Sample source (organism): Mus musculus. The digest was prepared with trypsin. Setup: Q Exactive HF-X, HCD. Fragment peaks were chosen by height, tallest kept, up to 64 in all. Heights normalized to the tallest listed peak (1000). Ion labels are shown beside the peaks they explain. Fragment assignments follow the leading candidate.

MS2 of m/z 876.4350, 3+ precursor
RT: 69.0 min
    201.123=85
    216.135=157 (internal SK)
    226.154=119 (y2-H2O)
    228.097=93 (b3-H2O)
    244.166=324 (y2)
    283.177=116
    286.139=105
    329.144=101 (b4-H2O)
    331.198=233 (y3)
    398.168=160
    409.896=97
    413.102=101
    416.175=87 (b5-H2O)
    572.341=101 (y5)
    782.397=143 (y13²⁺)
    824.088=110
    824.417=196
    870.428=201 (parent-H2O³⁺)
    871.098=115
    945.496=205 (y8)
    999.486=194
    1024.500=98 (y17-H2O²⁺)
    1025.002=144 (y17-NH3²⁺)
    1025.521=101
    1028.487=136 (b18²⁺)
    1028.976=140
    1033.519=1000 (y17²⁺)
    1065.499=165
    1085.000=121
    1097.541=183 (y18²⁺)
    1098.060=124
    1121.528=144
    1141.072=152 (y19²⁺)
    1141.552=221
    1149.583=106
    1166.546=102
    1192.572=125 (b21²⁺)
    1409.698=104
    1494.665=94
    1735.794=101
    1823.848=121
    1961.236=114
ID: SASTSKPEFEFSRLDFPELQSPK
Chance of being right: 90%
Calculated mass: 2626.2915 Da
Precursor error: -3.2 ppm
Cleavages seen: 8 of 22
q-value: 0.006
From protein: Selenocysteine insertion sequence-binding protein 2 (Secisbp2, Q3U1C4)
Position in protein: 209-231
Protein's organism: Mus musculus
Neutral mass: 2626.283 Da